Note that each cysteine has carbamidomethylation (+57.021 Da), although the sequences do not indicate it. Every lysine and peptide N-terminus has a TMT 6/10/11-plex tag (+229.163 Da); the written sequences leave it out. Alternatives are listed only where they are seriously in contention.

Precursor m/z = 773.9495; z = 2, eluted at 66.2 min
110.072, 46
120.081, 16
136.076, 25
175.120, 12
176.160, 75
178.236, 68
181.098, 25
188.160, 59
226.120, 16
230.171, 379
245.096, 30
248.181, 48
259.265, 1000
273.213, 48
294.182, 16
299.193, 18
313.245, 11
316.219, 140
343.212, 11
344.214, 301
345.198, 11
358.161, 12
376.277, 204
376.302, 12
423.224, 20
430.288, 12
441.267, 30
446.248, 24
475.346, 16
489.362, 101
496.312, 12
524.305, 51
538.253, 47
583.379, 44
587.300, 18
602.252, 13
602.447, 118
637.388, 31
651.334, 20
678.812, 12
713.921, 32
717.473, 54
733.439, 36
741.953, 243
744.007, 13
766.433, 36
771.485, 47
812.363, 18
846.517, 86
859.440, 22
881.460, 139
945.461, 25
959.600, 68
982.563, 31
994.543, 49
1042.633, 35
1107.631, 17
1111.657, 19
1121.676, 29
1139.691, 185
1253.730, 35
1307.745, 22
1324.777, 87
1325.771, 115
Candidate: NPM(ox)IEDILK
Estimated probability: 99%
Elemental formula: C63[13C]8H121N13[15N]2O20S
Monoisotopic mass: 1545.8842 Da
Precursor error: +0.2 ppm
Cleavages seen: 8 of 8
From protein: Ribosome biogenesis GTPase A (rbgA, O31743)
Location: 41-49
Measured neutral mass: 1545.884 Da
Order not shown by the fragments: none
Ion assignments:
m/z 376.277: y(1)+
m/z 489.362: y(2)+
m/z 602.447: y(3)+
m/z 717.473: y(4)+
m/z 846.517: y(5)+
m/z 959.600: y(6)+
m/z 344.214: b(1)+
m/z 441.267: b(2)+
m/z 945.461: b(6)+
m/z 1042.633: y(7)-CH4SO+
m/z 1139.691: y(8)-CH4SO+
m/z 524.305: b(3)-CH4SO+
m/z 637.388: b(4)-CH4SO+
m/z 766.433: b(5)-CH4SO+
m/z 881.460: b(6)-CH4SO+
m/z 994.543: b(7)-CH4SO+
m/z 1107.631: b(8)-CH4SO+
m/z 316.219: a(1)+
m/z 741.953: precursor-CH4SO++
m/z 358.161: internal-IED
m/z 602.252: internal-PM(ox)IED
m/z 230.171: whole tag

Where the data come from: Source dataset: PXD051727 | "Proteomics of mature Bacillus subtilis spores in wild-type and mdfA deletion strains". Sample source (organism): Bacillus subtilis PY79. Conditions of this sample: strain: PY79; material: mature spores; extract: high pH reversed-phase peptide fraction; fraction: 4. Cleavage enzyme: trypsin. Instrument of acquisition: Orbitrap Fusion.